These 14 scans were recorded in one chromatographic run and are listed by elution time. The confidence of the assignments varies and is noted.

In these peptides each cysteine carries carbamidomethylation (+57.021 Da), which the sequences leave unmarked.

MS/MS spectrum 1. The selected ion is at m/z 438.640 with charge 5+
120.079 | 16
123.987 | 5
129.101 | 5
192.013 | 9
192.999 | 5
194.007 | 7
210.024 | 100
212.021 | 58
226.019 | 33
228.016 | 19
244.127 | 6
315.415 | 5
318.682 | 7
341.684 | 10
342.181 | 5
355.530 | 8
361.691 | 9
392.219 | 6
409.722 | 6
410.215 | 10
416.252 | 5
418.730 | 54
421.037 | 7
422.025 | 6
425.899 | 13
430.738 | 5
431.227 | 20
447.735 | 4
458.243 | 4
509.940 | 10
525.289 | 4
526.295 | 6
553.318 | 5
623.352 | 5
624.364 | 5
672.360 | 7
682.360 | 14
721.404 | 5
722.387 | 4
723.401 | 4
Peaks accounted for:
b11+++ 425.899
y5+ 526.295
y2+ 244.127
y6+ 623.352
b8++ 447.735
b12+++ 458.243
Candidate sequences:
1. RRPQGGNQPQRPPPPPGKPQ | probable, 90%
Molecular formula: C94H153N35O26
Protein: Basic salivary proline-rich protein 4 (PRB4, P10163)
Protein's organism: Homo sapiens

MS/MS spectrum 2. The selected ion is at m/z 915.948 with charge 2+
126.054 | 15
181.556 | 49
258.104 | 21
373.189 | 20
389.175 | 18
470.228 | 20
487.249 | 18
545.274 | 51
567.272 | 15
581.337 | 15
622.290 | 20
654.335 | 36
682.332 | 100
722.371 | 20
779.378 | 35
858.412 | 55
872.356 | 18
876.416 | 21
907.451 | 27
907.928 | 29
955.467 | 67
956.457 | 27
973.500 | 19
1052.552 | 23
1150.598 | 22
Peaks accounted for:
b6+ 682.332
y8+ 955.467
y7+ 858.412
b5+ 545.274
a6+ 654.335
b7+ 779.378
precursor-NH3++ 907.451
b9-NH3+ 956.457
y2-NH3+ 258.104
PFQ internal 373.189
b9+ 973.500
b9++ 487.249
b4+ 389.175
Candidate sequences:
1. GGHHRHPPPPPFQNQQ | probable, 90%
Molecular formula: C81H115N29O21
Protein: Proline-rich protein 4 (PRR4, Q16378)
Protein's organism: Homo sapiens

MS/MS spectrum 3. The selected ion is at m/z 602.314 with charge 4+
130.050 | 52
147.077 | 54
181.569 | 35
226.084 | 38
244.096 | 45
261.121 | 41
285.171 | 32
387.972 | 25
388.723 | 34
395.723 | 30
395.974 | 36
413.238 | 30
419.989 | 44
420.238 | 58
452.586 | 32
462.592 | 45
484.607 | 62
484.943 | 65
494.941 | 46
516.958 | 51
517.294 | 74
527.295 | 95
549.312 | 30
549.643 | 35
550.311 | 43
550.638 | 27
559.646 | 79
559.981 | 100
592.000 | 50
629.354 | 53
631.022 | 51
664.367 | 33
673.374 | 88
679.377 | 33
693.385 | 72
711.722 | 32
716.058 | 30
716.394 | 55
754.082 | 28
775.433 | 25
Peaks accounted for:
b15+++ isotope 559.981
b14+++ 527.295
b18+++ 673.374
b15+++ 559.646
b12++ 693.385
b19+++ isotope 716.394
y1+ 147.077
y1-NH3+ 130.050
b16+++ 592.000
b13+++ 494.941
y2-NH3+ 244.096
b12+++ 462.592
y2+ 261.121
b2+ 285.171
b19+++ 716.058
b20+++ 754.082
Candidate sequences:
1. QRPPKPGGHHRHPPPPPFQNQ | probable, 90%
Molecular formula: C108H160N38O26
Protein: Proline-rich protein 4 (PRR4, Q16378)
Protein's organism: Homo sapiens

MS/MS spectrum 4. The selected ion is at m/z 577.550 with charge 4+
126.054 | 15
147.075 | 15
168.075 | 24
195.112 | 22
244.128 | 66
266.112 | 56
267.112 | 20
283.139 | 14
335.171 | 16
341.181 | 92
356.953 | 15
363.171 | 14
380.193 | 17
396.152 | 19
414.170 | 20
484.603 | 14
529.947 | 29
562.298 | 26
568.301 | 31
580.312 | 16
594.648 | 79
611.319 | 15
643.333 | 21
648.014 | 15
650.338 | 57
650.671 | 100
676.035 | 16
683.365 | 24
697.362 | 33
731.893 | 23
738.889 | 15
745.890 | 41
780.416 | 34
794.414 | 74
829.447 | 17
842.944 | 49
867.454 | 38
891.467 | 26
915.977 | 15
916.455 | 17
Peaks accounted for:
y3+ 341.181
b17+++ 594.648
y2+ 244.128
b3-NH3+ 266.112
y16++ 867.454
b17++ 891.467
b2-H2O+ 168.075
y18+++ 643.333
b4+ 380.193
y1+ 147.075
y17++ 915.977
b4-NH3+ 363.171
b3+ 283.139
Candidate sequences:
1. QGPPPPPQGGRPHRPPQGQPPQ | probable, 90%
Molecular formula: C101H155N35O28
Protein: Basic salivary proline-rich protein 3 (PRB3, Q04118)
Protein's organism: Homo sapiens

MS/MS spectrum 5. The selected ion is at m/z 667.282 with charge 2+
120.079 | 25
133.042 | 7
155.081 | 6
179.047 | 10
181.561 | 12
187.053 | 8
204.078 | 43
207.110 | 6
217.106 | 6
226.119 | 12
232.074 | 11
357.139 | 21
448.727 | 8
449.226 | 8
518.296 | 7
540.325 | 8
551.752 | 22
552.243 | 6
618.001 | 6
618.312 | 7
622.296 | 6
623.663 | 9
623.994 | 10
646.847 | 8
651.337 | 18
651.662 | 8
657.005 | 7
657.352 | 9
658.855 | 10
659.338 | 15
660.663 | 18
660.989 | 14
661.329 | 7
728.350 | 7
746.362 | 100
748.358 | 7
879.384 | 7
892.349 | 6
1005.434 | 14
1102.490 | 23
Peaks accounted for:
y6+ 746.362
a2+ 204.078
y10+ 1102.490
y10++ 551.752
PGSD internal 357.139
y9+ 1005.434
APG internal 226.119
b2+ 232.074
y1+ 179.047
a1+ 133.042
y6-H2O+ 728.350
PG internal 155.081
Candidate sequences:
1. CAPGSDPRSNLC | probable, 90%
Molecular formula: C51H84N18O20S2
Protein: Lactotransferrin (LTF, P02788)
Protein's organism: Homo sapiens

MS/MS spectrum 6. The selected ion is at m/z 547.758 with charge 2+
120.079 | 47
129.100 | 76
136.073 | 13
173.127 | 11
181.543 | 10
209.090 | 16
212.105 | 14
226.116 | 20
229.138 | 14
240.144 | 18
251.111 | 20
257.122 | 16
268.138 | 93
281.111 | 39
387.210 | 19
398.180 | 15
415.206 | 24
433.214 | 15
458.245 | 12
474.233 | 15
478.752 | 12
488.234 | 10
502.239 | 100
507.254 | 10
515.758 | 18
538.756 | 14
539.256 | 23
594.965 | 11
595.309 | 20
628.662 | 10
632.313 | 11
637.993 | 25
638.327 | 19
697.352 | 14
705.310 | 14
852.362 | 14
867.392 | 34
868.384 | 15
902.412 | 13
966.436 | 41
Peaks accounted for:
F immonium 120.079
y8+ 966.436
precursor-NH3++ 539.256
b2-NH3+ 226.116
y2+ 257.122
precursor-H2O++ 538.756
y7+ 852.362
y6+ 705.310
b8++ 488.234
Candidate sequences:
1. KNFGLMM[+15.9949]HT | possible, 50%
2. KNFGLM[+15.9949]MHT | possible, 50%
Protein: Mammaglobin-B (SCGB2A1, O75556)
Protein's organism: Homo sapiens

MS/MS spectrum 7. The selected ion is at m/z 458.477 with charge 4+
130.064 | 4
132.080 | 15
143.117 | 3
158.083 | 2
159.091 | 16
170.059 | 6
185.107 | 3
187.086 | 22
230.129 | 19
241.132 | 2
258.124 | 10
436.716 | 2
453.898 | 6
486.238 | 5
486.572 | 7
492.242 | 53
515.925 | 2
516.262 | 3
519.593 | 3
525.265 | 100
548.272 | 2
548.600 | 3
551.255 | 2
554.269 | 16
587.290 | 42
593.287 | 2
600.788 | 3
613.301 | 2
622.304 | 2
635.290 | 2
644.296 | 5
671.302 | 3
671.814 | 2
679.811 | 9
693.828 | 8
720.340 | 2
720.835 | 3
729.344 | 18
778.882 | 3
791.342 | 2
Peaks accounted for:
y12+++ 525.265
y11+++ 492.242
y13+++ 587.290
a2+ 230.129
y11-NH3++ 729.344
W immonium 159.091
b2+ 258.124
y10-NH3++ 693.828
y4-NH3+ 486.238
y12-NH3++ 778.882
b9++ 600.788
y5-H2O+ 613.301
y6+ 791.342
Candidate sequences:
1. AWVAWRNRCQNRDV | probable, 90%
Molecular formula: C78H119N29O21S
Protein: Lysozyme C (LYZ, P61626)
Protein's organism: Homo sapiens

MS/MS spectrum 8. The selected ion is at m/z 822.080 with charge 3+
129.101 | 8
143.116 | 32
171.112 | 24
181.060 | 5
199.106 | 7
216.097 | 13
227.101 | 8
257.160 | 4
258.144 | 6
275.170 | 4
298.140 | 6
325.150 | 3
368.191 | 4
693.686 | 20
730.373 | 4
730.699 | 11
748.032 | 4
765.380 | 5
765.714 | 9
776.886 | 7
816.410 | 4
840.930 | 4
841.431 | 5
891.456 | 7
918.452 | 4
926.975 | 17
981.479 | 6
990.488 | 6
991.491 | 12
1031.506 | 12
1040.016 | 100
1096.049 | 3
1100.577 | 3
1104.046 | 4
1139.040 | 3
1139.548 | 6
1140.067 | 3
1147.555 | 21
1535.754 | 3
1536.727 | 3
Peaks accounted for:
y16++ 1040.016
a2+ 143.116
b2+ 171.112
y18++ 1147.555
y14++ 926.975
SQ internal 216.097
y16-NH3++ 1031.506
y15++ 991.491
y18+++ isotope 765.714
PE internal 227.101
y11++ 776.886
y13++ 891.456
PE-CO internal 199.106
y18-NH3++ isotope 1139.548
b3+ 258.144
PEA internal 298.140
y12++ isotope 841.431
y18+++ 765.380
y14-NH3++ 918.452
y17++ 1104.046
y12++ 840.930
b4-H2O+ 368.191
precursor-NH3+++ 816.410
y8-NH3+ 1100.577
y11-NH3+ 1535.754
y18-NH3++ 1139.040
Candidate sequences:
1. AVSQPEATKCFQWQRNMRKV | probable, 90%
Molecular formula: C106H170N34O30S2
Protein: Lactotransferrin (LTF, P02788)
Protein's organism: Homo sapiens

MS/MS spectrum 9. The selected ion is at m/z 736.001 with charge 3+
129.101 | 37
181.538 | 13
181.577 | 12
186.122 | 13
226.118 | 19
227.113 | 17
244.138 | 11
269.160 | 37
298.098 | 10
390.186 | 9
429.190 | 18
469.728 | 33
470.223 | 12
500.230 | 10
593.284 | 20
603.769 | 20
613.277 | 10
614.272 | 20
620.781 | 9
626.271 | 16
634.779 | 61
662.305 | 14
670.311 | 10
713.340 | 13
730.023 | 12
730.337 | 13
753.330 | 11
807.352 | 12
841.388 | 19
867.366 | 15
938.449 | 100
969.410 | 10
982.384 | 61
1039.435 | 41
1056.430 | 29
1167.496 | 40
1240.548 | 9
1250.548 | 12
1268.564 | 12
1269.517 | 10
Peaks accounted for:
y9+ 938.449
b7+ 982.384
b10++ 634.779
b9+ 1167.496
y2+ 269.160
y9++ 469.728
b4+ 593.284
y5+ 614.272
PGA internal 226.118
y8+ 841.388
y3+ 429.190
b2-NH3+ 227.113
b10-NH3++ 626.271
b6+ 867.366
GK internal 186.122
precursor-NH3+++ 730.337
y6+ 713.340
b10+ 1268.564
b10-H2O+ 1250.548
y15++ 807.352
b2+ 244.138
y4+ 500.230
CH internal 298.098
b17++ 969.410
a10+ 1240.548
Candidate sequences:
1. SRYWCNDGKTPGAVNACHL | confident, 99%
Molecular formula: C93H140N30O29S2
Protein: Lysozyme C (LYZ, P61626)
Protein's organism: Homo sapiens

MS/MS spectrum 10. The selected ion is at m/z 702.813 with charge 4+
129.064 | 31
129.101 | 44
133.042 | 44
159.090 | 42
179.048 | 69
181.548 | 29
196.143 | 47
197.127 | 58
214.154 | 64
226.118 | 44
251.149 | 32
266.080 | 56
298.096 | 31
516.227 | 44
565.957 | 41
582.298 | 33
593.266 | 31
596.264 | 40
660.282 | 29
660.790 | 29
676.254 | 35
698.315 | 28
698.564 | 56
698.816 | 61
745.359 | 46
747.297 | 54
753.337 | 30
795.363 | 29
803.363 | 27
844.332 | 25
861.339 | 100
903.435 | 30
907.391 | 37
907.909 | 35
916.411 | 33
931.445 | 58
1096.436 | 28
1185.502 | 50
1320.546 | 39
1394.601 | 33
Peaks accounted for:
y7+ 861.339
y1+ 179.048
a2+ 214.154
precursor-NH3++++ isotope 698.816
b7-NH3+ 931.445
y2+ 266.080
precursor-NH3++++ 698.564
y6+ 747.297
y11+ 1185.502
b6-NH3+ 745.359
y4+ 516.227
C(cam) immonium 133.042
W immonium 159.090
b10-NH3+ 1320.546
y5+ 676.254
b5-NH3+ 582.298
b11+ 1394.601
b16-NH3++ 916.411
CH internal 298.096
y11++ 593.266
b12-NH3++ 753.337
b10-NH3++ 660.790
b10-H2O++ 660.282
precursor-H2O++++ 698.315
b13-H2O++ 803.363
Candidate sequences:
1. QINSRYWCNDGKTPGAVNACHLSC | probable, 90%
Molecular formula: C116H178N38O38S3
Protein: Lysozyme C (LYZ, P61626)
Protein's organism: Homo sapiens

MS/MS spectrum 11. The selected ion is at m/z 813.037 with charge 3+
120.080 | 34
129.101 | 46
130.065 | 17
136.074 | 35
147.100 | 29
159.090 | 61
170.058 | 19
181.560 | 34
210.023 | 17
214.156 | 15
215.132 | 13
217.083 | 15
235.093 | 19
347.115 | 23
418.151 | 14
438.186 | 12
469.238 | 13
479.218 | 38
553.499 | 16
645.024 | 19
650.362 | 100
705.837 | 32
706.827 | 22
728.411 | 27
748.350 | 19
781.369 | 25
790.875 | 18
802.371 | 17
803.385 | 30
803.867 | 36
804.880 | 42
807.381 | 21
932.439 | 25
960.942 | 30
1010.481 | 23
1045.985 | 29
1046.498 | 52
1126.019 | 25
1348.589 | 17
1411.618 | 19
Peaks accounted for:
W immonium 159.090
y16++ 960.942
y18++ 1045.985
y19++ 1126.019
y15++ 932.439
y17++ 1010.481
b2+ 347.115
b13-H2O++ 807.381
y2+ 235.093
y2-H2O+ 217.083
b3+ 418.151
Candidate sequences:
1. WCAVGEQELRKCNQWSGLSE | probable, 90%
Molecular formula: C103H157N31O34S2
Protein: Lactotransferrin (LTF, P02788)
Protein's organism: Homo sapiens

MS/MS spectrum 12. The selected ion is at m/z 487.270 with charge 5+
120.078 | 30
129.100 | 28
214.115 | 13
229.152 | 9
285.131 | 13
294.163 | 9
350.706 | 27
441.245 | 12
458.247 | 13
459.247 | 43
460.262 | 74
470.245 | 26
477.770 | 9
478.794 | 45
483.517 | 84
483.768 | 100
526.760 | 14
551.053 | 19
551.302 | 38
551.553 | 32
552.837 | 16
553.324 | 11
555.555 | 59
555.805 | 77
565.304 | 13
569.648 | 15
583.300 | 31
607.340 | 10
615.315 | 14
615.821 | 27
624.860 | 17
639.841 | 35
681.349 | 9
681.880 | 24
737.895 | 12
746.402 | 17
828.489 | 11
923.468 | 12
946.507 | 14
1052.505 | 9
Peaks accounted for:
F immonium 120.078
y1-H2O+ 129.100
y12++ 681.880
y11++ 624.860
y13++ 746.402
y9++ 552.837
b3+ 214.115
Candidate sequences:
1. GGVPGGKQFIENGSEFAQKLLKK | possible, 60%

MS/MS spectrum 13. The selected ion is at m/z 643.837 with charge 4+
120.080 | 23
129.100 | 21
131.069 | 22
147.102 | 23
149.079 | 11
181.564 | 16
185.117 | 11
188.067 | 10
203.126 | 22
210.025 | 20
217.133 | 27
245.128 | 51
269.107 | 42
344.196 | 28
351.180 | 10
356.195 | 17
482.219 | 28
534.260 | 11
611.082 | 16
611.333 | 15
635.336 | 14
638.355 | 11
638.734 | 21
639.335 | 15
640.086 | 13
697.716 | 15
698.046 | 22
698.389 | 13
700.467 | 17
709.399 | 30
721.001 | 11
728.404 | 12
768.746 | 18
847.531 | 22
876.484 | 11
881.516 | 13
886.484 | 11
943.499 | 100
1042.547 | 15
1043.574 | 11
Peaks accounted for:
b2+ 269.107
b5+ 482.219
F immonium 120.080
y7+ 847.531
y19+++ isotope 698.046
y1-H2O+ 129.100
y22+++ 768.746
y6+ 700.467
y23++++ 611.082
y19+++ 697.716
y23++++ isotope 611.333
precursor-H2O++++ 639.335
y15++ 876.484
HGGV internal 351.180
Candidate sequences:
1. MHGGVPGGKQFIENGSEFAQKLLK | possible, 60%

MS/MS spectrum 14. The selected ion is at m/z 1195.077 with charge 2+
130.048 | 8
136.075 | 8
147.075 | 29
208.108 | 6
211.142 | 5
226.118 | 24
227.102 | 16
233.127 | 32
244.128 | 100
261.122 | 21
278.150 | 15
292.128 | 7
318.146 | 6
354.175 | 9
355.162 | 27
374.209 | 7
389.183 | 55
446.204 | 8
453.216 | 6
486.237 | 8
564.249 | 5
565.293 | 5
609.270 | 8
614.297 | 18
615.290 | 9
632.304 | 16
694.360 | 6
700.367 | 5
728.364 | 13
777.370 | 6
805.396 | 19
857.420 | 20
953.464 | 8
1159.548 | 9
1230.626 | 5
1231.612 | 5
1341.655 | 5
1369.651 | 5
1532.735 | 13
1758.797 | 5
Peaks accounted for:
y2+ 244.128
PYQ internal 389.183
PY-CO internal 233.127
y1+ 147.075
y3-NH3+ 355.162
y2-H2O+ 226.118
PY internal 261.122
y7+ 857.420
b7+ 805.396
PQPYQ internal 614.297
y5+ 632.304
y2-NH3+ 227.102
b13+ 1532.735
PEQPLY internal 728.364
b10+ 1159.548
y1-NH3+ 130.048
Y immonium 136.075
b5+ 609.270
GPYQ internal 446.204
PYQP internal 486.237
YQ internal 292.128
PLY internal 374.209
b3+ 318.146
y11-NH3+ 1341.655
y10+ 1230.626
b12+ 1369.651
Candidate sequences:
1. YGPYQPVPEQPLYPQPYQPQ | probable, 90%
Molecular formula: C114H157N25O32
Protein: Statherin (STATH, P02808)
Protein's organism: Homo sapiens

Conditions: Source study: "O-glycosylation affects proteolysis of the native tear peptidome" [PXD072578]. This one is from Homo sapiens. The sample: material: tear fluid; extract: endogenous peptides (10 kDa filtrate). There was no protease digestion in this experiment. Note that the data were acquired on Orbitrap Eclipse with HCD fragmentation.